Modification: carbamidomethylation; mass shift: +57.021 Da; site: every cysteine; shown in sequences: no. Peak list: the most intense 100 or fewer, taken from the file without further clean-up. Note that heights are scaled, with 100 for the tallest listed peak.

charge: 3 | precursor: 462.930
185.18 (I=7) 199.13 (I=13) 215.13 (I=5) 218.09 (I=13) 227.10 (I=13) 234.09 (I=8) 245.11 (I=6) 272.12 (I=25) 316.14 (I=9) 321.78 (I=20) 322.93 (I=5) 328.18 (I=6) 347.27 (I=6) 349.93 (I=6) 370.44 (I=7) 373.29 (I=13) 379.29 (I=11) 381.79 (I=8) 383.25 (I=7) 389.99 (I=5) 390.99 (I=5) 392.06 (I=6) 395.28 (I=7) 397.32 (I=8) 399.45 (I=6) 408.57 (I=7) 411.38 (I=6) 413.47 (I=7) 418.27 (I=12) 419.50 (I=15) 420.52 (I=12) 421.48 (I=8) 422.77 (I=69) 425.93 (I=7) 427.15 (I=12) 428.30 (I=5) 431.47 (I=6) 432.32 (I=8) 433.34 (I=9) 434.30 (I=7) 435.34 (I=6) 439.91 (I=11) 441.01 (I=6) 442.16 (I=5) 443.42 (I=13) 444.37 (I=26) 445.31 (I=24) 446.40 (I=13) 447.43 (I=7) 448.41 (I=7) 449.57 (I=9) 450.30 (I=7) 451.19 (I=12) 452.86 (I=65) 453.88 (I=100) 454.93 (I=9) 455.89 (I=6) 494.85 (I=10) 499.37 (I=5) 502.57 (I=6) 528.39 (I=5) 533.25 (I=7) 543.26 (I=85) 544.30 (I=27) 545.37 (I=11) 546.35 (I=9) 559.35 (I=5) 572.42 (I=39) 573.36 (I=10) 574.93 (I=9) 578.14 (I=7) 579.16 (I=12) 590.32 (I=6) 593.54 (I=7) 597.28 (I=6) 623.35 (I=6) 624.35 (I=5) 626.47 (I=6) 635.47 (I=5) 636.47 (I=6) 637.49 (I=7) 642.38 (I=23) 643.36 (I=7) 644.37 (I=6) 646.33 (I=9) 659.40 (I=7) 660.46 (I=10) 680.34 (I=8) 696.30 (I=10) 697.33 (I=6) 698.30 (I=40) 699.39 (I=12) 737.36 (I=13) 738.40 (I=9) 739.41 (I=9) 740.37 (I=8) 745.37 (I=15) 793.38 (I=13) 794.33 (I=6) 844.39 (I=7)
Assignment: VTLSTSGVVPALDK 99%
Modified residues: none
Chemical formula: C61H107N15O21
Monoisotopic mass: 1385.7766 Da
Share of listed intensity explained: 23%
Backbone bonds with an ion: 4 of 13
Precursor neutral mass: 1385.768 Da
Marked peaks: 321.78 is y6++, 373.29 is b8++ or a4+, 422.77 is b9++, 443.42 is y9++, 543.26 is y5+, 544.30 is y5+ M+1, 642.38 is y6+, 643.36 is y6+ M+1, 646.33 is b7+, 745.37 is b8+, 844.39 is b9+

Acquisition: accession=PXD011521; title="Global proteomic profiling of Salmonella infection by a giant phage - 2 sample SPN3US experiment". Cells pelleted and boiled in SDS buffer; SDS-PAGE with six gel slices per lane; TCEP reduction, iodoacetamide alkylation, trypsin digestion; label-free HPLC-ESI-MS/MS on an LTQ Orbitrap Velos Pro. Proteins were digested with trypsin. The instrument in this experiment was LTQ Orbitrap Velos. Fragments were measured at unit resolution, so match them within 0.5 m/z.